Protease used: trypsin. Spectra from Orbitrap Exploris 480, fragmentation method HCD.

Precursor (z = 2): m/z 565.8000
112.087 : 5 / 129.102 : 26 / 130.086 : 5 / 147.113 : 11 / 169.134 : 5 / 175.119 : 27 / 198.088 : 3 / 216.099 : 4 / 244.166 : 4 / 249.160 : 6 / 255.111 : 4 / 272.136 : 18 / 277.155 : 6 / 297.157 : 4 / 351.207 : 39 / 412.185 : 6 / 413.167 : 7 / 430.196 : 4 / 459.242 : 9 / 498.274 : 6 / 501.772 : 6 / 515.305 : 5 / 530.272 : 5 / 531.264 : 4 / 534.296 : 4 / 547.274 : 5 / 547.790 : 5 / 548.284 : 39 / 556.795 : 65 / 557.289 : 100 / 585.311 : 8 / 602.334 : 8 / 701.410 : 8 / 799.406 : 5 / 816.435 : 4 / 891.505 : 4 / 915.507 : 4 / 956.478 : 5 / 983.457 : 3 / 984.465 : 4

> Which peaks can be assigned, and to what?
* 175.119 = y1
* 515.305 = y4
* 602.334 = y5
* 701.410 = y6
* 351.207 = y6 2+
* 816.435 = y7
* 915.507 = y8
* 501.772 = y9 2+
* 216.099 = b2
* 430.196 = b4
* 956.478 = b9
* 498.274 = y4-NH3
* 585.311 = y5-NH3
* 799.406 = y7-NH3
* 198.088 = b2-H2O
* 297.157 = b3-H2O
* 412.185 = b4-H2O
* 413.167 = b4-NH3
* 556.795 = precursor-H2O 2+
* 557.289 = precursor-NH3 2+
* 112.087 = immonium R-NH3

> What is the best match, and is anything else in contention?
QSVDVSPSRR (confident)

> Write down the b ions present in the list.
b2, b4 and b9.

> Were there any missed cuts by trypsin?
Uncut after R9; total 1.

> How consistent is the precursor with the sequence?
The m/z calculates to 565.7993, so the error is +1.3 ppm.

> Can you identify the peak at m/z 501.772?
What appears at m/z 501.772 is y9 2+, namely the last 9 residues (SVDVSPSRR), charge 2+.